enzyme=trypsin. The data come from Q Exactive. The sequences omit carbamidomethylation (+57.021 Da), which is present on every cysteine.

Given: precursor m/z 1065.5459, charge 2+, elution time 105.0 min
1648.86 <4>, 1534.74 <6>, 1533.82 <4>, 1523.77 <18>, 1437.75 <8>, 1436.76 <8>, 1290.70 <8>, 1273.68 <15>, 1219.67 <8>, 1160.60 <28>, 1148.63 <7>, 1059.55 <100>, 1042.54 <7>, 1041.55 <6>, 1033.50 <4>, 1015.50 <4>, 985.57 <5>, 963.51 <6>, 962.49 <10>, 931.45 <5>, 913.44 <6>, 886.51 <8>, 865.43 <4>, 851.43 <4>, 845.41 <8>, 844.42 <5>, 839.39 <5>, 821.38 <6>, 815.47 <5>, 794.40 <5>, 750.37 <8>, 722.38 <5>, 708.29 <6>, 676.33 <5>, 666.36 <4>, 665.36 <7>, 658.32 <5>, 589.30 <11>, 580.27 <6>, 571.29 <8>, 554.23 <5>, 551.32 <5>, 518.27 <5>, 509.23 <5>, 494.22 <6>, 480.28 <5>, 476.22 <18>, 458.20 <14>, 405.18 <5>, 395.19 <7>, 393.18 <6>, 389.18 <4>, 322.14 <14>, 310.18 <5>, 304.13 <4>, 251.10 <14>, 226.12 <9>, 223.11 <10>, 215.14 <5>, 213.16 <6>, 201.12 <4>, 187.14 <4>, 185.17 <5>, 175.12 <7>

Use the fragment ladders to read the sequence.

The 2+ precursor ion, m/z 1065.5459, has neutral mass 2129.077 Da.

Reading the y ions from the C-terminus, with water plus a proton (19.018) as the start:
y2 310.18: +291.16 = a mass that would fit K + Y
y4 480.28: +170.10 = a mass that would fit A + V, or G + L/I
y5 551.32: +71.04 = A
y6 665.36: +114.04 = N
y7 794.40: +129.04 = E
y8 865.43: +71.03 = A
y9 962.49: +97.06 = P
y10 1059.55: +97.06 = P
y11 1160.60: +101.05 = T
y12 1273.68: +113.08 = L/I
y13 1436.76: +163.08 = Y
MH+ minus the last y ion: 693.32 = unidentified residues

b ions in order from the N-terminus, measured from a proton (1.007):
b2 251.10: +250.09 = a mass that would fit S + Y
b3 322.14: +71.04 = A
b4 393.18: +71.04 = A
b5 494.22: +101.04 = T

Across the two ladders, b 494.22 to the complement of y 1436.76: 200.11 = a mass that would fit L/I + S, or T + V

Result: {250.09}AAT{200.11}YLTPPAENA{170.10}{291.16}, incomplete where a mass is shown. Leu and Ile weigh the same, so both are written L.

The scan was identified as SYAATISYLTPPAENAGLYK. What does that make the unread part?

Gap 250.09 -> SY (250.095)
Gap 200.11 -> IS (200.116)
Gap 170.10 -> GL (170.106)
Gap 291.16 -> YK (291.158)
Total: 2129.068 Da calculated, 2129.077 Da from the precursor.

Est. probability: 99%
Matched peaks: 1059.55: y10, 1160.60: y11, 476.22: b5-H2O, 1523.77: y14, 1273.68: y12, 251.10: b2, 322.14: b3, 589.30: b6-H2O, 962.49: y9, 223.11: a2, 1436.76: y13, 1042.54: y10-NH3, 665.36: y6, 395.19: internal PPAE, 1041.55: y10-H2O, 494.22: b5, 393.18: b4, 580.27: internal PPAENA, 480.28: y4, 839.39: b8-H2O, 310.18: y2, 551.32: y5, 794.40: y7, 215.14: internal TI, 509.23: internal PPAEN, 676.33: b7-H2O, 201.12: internal IS, 187.14: internal TI-CO, 865.43: y8, 304.13: b3-H2O